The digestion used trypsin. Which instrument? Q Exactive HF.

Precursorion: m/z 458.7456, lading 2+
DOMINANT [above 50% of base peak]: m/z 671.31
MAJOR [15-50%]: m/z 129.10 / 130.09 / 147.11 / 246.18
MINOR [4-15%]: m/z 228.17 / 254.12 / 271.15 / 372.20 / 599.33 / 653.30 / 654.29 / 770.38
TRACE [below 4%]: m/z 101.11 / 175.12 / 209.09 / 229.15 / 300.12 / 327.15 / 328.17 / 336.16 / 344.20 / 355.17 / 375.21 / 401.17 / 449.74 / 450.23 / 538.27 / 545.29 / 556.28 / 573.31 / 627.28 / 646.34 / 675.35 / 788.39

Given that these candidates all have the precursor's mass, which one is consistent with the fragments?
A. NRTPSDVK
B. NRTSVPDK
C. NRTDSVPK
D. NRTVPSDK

The answer is A. Number of matched b and y ions: 10 for A, 7 for B, 6 for C and 7 for D.

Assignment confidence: firm, 99%
Ion assignments: 147.11 is y1 | 246.18 is y2 | 545.29 is y5 | 646.34 is y6 | 271.15 is b2 | 372.20 is b3 | 556.28 is b5 | 671.31 is b6 | 336.16 is b6++ | 770.38 is b7 | 129.10 is y1-H2O | 130.09 is y1-NH3 | 228.17 is y2-H2O | 229.15 is y2-NH3 | 254.12 is b2-NH3 | 355.17 is b3-NH3 | 538.27 is b5-H2O | 653.30 is b6-H2O | 654.29 is b6-NH3 | 327.15 is b6-H2O++ | 344.20 is a3 | 449.74 is p-H2O++ | 450.23 is p-NH3++ | 300.12 is internal PSD | 401.17 is internal TPSD | 101.11 is Imm-K